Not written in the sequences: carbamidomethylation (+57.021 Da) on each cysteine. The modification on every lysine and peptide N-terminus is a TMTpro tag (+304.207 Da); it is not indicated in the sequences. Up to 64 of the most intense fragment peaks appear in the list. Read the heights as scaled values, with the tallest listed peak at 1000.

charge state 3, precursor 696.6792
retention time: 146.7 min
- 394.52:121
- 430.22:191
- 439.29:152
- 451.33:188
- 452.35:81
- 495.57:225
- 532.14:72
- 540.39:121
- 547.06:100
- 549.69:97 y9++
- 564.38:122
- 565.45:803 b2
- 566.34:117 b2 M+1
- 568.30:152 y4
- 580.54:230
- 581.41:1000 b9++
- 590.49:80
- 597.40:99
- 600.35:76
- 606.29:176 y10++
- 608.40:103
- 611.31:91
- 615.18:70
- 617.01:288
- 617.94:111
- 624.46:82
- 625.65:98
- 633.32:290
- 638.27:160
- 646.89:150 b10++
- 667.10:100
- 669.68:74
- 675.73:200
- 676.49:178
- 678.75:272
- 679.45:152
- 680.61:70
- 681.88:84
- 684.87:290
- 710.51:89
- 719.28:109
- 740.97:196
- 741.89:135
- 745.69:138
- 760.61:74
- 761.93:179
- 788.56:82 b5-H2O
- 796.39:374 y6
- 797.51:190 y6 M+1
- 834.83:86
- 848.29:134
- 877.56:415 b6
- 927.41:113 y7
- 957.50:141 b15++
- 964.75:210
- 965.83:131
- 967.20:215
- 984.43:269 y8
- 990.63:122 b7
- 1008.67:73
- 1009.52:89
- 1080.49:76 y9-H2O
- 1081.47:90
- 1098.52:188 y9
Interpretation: FIPGSALNGMVEM(+15.99)MDR
Match probability: 0.60
Alternative assignments: FIPGSALNGMVEMM(+15.99)DR (0.40)
Localization is not certain.
Organism: Homo sapiens

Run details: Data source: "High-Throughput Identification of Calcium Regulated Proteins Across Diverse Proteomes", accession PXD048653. The sample material stems from Homo sapiens. Sample conditions: strain: HEK293T; material: cell lysate, soluble fraction after heating; treatment: thermal gradient 42-62 °C (PISA); fraction: 2. Cleavage enzyme: trypsin. Setup: Orbitrap Eclipse, CID. Fragment masses are of low resolution, good to about 0.5 m/z.